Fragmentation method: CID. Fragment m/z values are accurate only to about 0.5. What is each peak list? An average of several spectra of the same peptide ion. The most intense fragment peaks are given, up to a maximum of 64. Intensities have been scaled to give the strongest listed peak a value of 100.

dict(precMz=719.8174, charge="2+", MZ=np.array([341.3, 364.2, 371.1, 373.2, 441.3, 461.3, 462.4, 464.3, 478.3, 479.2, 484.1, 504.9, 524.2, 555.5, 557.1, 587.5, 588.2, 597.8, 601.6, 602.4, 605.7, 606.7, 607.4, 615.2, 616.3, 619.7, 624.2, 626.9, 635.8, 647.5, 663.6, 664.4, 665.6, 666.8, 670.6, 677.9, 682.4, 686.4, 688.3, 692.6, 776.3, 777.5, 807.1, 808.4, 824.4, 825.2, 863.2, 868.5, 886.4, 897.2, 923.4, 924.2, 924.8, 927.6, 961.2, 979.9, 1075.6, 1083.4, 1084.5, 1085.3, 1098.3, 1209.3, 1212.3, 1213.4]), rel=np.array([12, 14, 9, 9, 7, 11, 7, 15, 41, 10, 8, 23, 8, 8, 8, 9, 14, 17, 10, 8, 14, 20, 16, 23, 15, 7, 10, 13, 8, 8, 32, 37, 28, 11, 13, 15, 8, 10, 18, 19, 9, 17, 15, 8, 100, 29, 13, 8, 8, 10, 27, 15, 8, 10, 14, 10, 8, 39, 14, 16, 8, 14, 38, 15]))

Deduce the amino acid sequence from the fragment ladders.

The neutral mass calculated from the precursor m/z 719.8174 and charge 2+ is 1437.620 Da.

Beginning at water plus a proton (19.018), read the y ions from the C-terminus:
y ion 364.2: +345.2 = a stretch that the mass alone does not identify
y ion 478.3: +114.1 = N
y ion 664.4: +186.1 = W
y ion 824.4: +160.0 = a gap consistent with C + G
y ion 923.4: +99.0 = V
y ion 1083.4: +160.0 = a gap consistent with C + G
y ion 1212.3: +128.9 = E
Final y -> MH+: 226.3 = a gap consistent with E + P, or L/I + L/I

b ions, from the N-terminus, starting at a proton (1.007):
b ion 615.2: +614.2 = a stretch that the mass alone does not identify
b ion 1075.6: +460.4 = a stretch that the mass alone does not identify
MH+ minus water minus the last b ion: 345.0 = a stretch that the mass alone does not identify

That gives [226.3]E[160.0]V[160.0]WN[345.2]; these steps do not settle the rest.

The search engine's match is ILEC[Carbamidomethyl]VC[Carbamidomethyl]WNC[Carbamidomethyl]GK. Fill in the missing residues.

226.3 = IL (calculated 226.168)
160.0 = C[Carbamidomethyl] (calculated 160.031)
160.0 = C[Carbamidomethyl] (calculated 160.031)
345.2 = C[Carbamidomethyl]GK (calculated 345.147)
Peptide mass: 1437.620 Da (calculated).

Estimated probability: 99%
Fragment matches:
824.4,y6
478.3,y4
1083.4,y8
1212.3,y9
664.4,y5
663.6,y10++
923.4,y7
615.2,b5
606.7,y9++
1213.4,y9 13C
1084.5,y8 13C
364.2,y3
479.2,y4 13C
1075.6,b8